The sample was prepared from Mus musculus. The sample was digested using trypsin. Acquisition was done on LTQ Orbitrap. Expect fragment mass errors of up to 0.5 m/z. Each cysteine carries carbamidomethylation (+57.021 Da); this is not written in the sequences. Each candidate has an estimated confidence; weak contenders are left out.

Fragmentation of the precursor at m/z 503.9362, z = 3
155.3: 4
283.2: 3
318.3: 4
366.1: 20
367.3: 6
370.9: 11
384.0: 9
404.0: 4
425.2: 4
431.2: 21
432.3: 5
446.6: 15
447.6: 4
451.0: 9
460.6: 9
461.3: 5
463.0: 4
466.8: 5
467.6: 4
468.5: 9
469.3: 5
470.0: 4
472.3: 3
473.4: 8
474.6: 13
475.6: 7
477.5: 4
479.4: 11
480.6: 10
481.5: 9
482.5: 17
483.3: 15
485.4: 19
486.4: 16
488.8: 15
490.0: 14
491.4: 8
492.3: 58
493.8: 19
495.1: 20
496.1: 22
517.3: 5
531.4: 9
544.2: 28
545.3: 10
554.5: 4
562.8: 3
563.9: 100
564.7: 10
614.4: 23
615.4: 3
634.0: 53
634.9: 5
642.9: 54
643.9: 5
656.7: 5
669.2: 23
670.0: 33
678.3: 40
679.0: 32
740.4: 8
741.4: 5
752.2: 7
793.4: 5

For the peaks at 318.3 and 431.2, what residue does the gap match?
Gap: 112.9 | Match: leucine or isoleucine (L/I) | Residue mass: 113.1

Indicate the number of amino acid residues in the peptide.
Peptide length = 14 residues.

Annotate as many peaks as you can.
{"318.3": "y2 +HR[Label:13C(6)]", "431.2": "y3 +I", "544.2": "y4 +L", "740.4": "y6 +PV", "451.0": "y7^2 +C", "563.9": "y9^2 +PE", "614.4": "y10^2 +T", "642.9": "y11^2 +G", "678.3": "y12^2 +A", "155.3": "b2 +GP", "283.2": "b4 +AG", "384.0": "b5 +T", "634.0": "y11-18^2", "366.1": "b5-18", "531.4": "b11-18^2", "367.3": "b5-18 isotope", "432.3": "y3 isotope", "545.3": "y4 isotope", "741.4": "y6 isotope"}

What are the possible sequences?
1. GPAGTPECPVLIHR[Label:13C(6)] [secure]

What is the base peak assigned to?
What appears at m/z 563.9 is y9^2, namely the last 9 residues (PECPVLIHR), charge 2+.

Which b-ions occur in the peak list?
b2, b4 and b5.